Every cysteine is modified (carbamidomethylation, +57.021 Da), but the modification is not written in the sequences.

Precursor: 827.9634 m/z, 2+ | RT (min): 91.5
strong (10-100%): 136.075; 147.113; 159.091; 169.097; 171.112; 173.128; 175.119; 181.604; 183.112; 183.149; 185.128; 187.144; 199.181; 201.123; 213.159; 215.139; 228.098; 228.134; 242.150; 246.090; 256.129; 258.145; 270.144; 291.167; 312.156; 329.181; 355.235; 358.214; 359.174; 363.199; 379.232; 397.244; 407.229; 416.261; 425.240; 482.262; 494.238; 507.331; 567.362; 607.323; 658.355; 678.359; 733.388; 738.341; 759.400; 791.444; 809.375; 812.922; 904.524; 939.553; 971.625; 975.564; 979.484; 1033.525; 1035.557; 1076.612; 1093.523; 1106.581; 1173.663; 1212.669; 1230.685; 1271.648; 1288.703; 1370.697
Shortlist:
1) [-17.0265]-QVTIGPTALLALMTSR (confident)
Modifications: cyclisation to pyroglutamate on the N-terminus
Elemental formula: C73H127N19O22S
Monoisotopic mass: 1653.9124 Da
Precursor error: -0.1 ppm
Explained intensity: 50%
Cleavages seen: 12 of 15
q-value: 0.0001
Protein match: LD07878p (Dmel\CG6928, Q7K155)
Location: 76-91
Peaks accounted for: int IG 171.112, int VT-28 173.128, y1 175.119, a2 183.112, int AL 185.128, int TI-28 187.144, int VT 201.123, int TI 215.139, int GPT 256.129, int PTA 270.144, b3 312.156, y3 363.199, a4 397.244, b4-18 407.229, b4 425.240, b5 482.262, y4 494.238, y5 607.323, y6 678.359, b8-18 733.388, y7 791.444, y8 904.524, y9 975.564, y10 1076.612, y11 1173.663, y12-18 1212.669, y12 1230.685

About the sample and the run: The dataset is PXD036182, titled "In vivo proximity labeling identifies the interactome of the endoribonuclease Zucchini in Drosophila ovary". The specimen is from Drosophila melanogaster. TurboID proximity labeling in Drosophila ovaries was used to map the proximal proteome of the piRNA biogenesis endoribonuclease Zucchini (Zuc). Biotinylated peptides from ovaries expressing Zuc-TurboID were compared with a control TurboID construct, here a nuclear export signal (NES) TurboID. Proteins were subjected to digestion with trypsin. Mass spectrometer: Orbitrap Eclipse. Fragmentation method: HCD.